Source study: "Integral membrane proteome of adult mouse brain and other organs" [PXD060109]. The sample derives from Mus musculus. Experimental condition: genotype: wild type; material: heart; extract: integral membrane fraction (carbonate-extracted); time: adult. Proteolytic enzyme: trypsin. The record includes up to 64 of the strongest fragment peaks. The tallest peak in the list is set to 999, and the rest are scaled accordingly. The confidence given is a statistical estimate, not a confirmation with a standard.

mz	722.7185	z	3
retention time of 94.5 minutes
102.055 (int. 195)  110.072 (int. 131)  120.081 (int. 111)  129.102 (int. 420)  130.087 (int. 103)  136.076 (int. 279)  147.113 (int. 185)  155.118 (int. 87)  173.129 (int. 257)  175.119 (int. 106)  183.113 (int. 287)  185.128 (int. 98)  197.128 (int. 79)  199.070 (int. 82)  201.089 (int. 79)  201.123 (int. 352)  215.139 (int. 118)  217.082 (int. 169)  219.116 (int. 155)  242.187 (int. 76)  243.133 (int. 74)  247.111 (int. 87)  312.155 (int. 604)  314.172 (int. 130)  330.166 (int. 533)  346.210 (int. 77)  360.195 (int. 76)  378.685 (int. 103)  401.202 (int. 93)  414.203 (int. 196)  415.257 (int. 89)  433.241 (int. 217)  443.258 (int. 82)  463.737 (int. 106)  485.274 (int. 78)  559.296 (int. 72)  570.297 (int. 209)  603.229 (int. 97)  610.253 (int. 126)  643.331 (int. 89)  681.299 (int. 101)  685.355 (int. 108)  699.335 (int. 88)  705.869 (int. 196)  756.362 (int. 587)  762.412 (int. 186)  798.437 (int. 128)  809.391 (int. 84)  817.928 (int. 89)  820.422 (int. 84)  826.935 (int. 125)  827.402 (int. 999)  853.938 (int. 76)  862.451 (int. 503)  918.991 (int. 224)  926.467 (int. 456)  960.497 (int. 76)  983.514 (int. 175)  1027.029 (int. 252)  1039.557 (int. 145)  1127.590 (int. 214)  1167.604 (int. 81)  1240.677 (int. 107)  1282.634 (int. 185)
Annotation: y1 = 147.113 | y3 = 346.210 | y4 = 433.241 | y5 = 570.297 | y6 = 699.335 | y7 = 756.362 | y7²⁺ = 378.685 | y8 = 827.402 | y8²⁺ = 414.203 | y9 = 926.467 | y9²⁺ = 463.737 | y10 = 1039.557 | y11 = 1167.604 | y12 = 1282.634 | y13²⁺ = 705.869 | y14²⁺ = 762.412 | y15²⁺ = 826.935 | y16²⁺ = 862.451 | y17²⁺ = 918.991 | y18²⁺ = 983.514 | y19²⁺ = 1027.029 | b2 = 201.123 | b3 = 330.166 | b6 = 643.331 | b10 = 1127.590 | b11 = 1240.677 | y1-H2O = 129.102 | y1-NH3 = 130.087 | y8-H2O = 809.391 | y15-H2O²⁺ = 817.928 | y16-NH3²⁺ = 853.938 | b2-H2O = 183.113 | b3-H2O = 312.155 | a2 = 173.129 | IA internal = 185.128 | SE-H2O internal = 199.070 | EI-CO internal = 215.139 | SE internal = 217.082 | LK internal = 242.187 | EI internal = 243.133 | EIA internal = 314.172 | SEIA internal = 401.202 | LKDQ internal = 485.274 | imm E = 102.055 | imm H = 110.072
First choice: LSEIAELKDQLVAGEHSQAK 99%
Modifications: none; Elemental formula: C93H156N26O33; Monoisotopic mass: 2165.1328 Da; Intensity explained: 83%; Bonds covered: 18 of 19; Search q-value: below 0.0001; Protein's organism: Mus musculus; Measured neutral mass: 2165.134 Da